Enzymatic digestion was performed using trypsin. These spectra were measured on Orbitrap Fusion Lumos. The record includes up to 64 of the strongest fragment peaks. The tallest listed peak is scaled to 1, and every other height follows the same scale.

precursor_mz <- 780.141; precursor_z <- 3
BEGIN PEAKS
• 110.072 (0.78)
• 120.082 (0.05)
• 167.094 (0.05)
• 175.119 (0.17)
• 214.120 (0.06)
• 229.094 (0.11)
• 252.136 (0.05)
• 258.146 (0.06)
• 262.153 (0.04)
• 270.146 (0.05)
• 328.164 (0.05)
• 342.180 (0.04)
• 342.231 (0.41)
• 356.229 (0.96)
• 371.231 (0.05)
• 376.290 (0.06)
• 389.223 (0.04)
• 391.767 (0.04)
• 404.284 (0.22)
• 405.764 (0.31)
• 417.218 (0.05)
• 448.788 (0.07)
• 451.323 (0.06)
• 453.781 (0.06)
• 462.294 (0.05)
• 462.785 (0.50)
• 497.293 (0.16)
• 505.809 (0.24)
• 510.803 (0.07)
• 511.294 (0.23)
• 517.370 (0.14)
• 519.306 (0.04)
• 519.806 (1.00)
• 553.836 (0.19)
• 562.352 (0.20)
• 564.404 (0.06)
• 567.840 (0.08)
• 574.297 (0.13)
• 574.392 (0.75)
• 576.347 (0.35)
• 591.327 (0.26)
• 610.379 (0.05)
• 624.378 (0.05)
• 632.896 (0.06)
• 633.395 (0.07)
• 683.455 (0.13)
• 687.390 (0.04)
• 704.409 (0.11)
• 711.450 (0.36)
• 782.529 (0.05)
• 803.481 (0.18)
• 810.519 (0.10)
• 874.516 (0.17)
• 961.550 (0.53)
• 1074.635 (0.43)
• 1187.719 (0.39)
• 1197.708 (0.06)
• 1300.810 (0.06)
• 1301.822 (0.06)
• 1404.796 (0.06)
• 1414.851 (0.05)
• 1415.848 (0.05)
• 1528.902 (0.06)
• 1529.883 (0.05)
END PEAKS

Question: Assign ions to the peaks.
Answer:
175.119 y1
591.327 y5
704.409 y6
803.481 y7
874.516 y8
961.550 y9
1074.635 y10
1187.719 y11
1300.810 y12
1414.851 y13
1528.902 y14
404.284 b1
517.370 b2
574.392 b3
711.450 b4
356.229 b4^2
810.519 b5
405.764 b5^2
462.785 b6^2
519.806 b7^2
576.347 b8^2
632.896 b9^2
574.297 y5-NH3
687.390 y6-NH3
453.781 b6-H2O^2
510.803 b7-H2O^2
511.294 b7-NH3^2
567.840 b8-NH3^2
624.378 b9-NH3^2
376.290 a1
683.455 a4
782.529 a5
214.120 int(VN)
229.094 int(NN)
252.136 int(PTA-H2O)
258.146 int(SAV)
270.146 int(PTA)
328.164 int(VNN)
342.180 int(NNI)
371.231 int(ISAV)
417.218 int(PTAF)
110.072 Imm-H
120.082 Imm-F
633.395 b9^2 13C
1301.822 y12 13C
1415.848 y13 13C

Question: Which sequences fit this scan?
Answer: (+304.21)-VLGHVNNILISAVLPTAFR (near certain)